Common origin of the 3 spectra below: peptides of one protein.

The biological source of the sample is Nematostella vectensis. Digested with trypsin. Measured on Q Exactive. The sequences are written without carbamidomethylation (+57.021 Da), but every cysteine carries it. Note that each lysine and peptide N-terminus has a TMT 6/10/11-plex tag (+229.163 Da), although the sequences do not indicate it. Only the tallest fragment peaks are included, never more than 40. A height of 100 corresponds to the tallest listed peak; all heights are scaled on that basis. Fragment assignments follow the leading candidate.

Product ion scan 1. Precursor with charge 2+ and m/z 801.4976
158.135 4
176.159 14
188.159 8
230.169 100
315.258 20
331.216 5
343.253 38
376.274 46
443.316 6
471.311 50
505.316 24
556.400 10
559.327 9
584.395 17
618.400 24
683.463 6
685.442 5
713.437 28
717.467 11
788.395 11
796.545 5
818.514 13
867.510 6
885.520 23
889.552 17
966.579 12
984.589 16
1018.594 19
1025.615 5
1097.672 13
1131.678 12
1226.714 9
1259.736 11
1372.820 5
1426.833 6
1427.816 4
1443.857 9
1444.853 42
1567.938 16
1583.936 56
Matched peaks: y1 +K (376.27), y2 +E (505.32), y3 +I (618.40), y4 +V (717.47), y5 +T (818.51), y6 +A (889.55), y7 +E (1018.59), y8 +I (1131.68), y9 +Q (1259.74), b1 +L (343.25), b2 +Q (471.31), b3 +I (584.40), b4 +E (713.44), b6 +AT (885.52), b7 +V (984.59), b8 +I (1097.67), b9 +E (1226.71), b6-H2O (867.51), b7-H2O (966.58), a1 (315.26), a2 (443.32), a3 (556.40), a4 (685.44), tag ion (230.17)
Peptide call: LQIEATVIEK
Confidence: high

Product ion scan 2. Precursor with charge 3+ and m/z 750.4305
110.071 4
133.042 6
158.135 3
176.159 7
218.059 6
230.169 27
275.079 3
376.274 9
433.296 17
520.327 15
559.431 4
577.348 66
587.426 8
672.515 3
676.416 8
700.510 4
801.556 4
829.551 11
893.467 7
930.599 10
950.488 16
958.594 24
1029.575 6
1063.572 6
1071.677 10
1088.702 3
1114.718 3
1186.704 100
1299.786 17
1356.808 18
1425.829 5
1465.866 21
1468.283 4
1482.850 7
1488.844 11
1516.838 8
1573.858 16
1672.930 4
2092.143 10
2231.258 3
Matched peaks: y1 +K (376.27), y2 +G (433.30), y3 +S (520.33), y4 +G (577.35), y5 +V (676.42), y7 +CG (893.47), y8 +G (950.49), y9 +L (1063.57), b1 +K (587.43), b2 +L (700.51), b3 +E (829.55), b4 +E (958.59), b5 +L (1071.68), b6 +D (1186.70), b7 +L (1299.79), b8 +G (1356.81), b9 +C (1516.84), b10 +G (1573.86), b11 +V (1672.93), a1 (559.43), a2 (672.52), a3 (801.56), a4 (930.60), a9 (1488.84), int GC (218.06), int GCG (275.08), imm(C(cam)) (133.04), tag ion (230.17)
Peptide call: KLEELDLGCGVGSGK
Confidence: high

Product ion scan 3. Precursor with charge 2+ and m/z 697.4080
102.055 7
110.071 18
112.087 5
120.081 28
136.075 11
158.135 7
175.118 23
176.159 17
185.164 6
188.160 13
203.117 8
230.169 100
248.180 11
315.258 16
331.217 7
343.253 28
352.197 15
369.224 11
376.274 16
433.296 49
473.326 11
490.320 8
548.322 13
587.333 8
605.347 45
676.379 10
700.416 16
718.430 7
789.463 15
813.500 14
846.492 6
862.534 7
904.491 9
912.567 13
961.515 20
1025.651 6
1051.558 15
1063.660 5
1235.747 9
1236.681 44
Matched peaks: y1 +K (376.27), y2 +G (433.30), y3 +D (548.32), y4 +Q (676.38), y5 +I (789.46), y6 +D (904.49), y7 +F (1051.56), b1 +L (343.25), b2 +F (490.32), b3 +D (605.35), b4 +I (718.43), b5 +Q (846.49), b6 +D (961.52), b3-H2O (587.33), b4-H2O (700.42), a1 (315.26), imm(F) (120.08), tag ion (230.17)
Peptide call: LFDIQDGK
Confidence: high

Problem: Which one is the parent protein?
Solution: Complement component C3 (NvC3-1, B9X080).